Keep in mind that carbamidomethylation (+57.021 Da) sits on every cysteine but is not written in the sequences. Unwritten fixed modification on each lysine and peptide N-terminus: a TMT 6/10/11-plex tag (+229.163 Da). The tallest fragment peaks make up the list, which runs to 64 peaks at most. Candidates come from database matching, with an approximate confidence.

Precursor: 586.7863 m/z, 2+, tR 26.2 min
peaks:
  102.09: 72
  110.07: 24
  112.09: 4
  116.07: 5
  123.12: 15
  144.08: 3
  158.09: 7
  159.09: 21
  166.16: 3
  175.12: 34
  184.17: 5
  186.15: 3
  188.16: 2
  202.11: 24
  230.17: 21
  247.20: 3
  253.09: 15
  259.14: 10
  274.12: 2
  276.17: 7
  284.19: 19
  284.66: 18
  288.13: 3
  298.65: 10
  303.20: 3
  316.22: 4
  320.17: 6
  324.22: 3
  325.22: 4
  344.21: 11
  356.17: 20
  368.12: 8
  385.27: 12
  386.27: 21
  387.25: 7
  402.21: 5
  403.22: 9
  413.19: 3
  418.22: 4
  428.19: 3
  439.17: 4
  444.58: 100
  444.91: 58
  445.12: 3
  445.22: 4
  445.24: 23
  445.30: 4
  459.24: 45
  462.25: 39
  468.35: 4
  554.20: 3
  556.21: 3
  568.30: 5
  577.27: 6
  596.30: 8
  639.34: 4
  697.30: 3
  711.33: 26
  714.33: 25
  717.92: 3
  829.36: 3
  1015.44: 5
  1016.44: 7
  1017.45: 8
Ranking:
  NDHDWTR, secure
Modified residues: only the fixed ones
Chemical formula: C47[13C]4H74N15[15N]O16
Monoisotopic mass: 1171.5573 Da
Mass error: +0.6 ppm
Explained intensity: 40%
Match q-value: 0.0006
Organism: Homo sapiens
Observed mass: 1171.558 Da
Peptide ends: one end was not made by the enzyme
Order not shown by the fragments: none
Peak assignments: 110.07 is Imm-H, 112.09 is Imm-R-NH3, 158.09 is y1-NH3, 159.09 is Imm-W, 175.12 is y1, 230.17 is tag ion, 259.14 is y2-NH3, 276.17 is y2, 316.22 is a1, 344.21 is b1, 356.17 is b4 2+, 368.12 is internal DHD, 439.17 is internal HDW, 445.22 is y3-NH3, 459.24 is b2, 462.25 is y3, 554.20 is internal DHDW, 568.30 is a3, 577.27 is y4, 596.30 is b3, 697.30 is y5-NH3, 711.33 is b4, 714.33 is y5, 829.36 is y6

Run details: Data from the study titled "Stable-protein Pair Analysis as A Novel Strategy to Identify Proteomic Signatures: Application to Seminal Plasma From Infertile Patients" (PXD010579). Sampled organism(s): Homo sapiens. Recorded for this sample: material: seminal plasma. Digested with trypsin. Which instrument and fragmentation? LTQ Orbitrap Velos and HCD.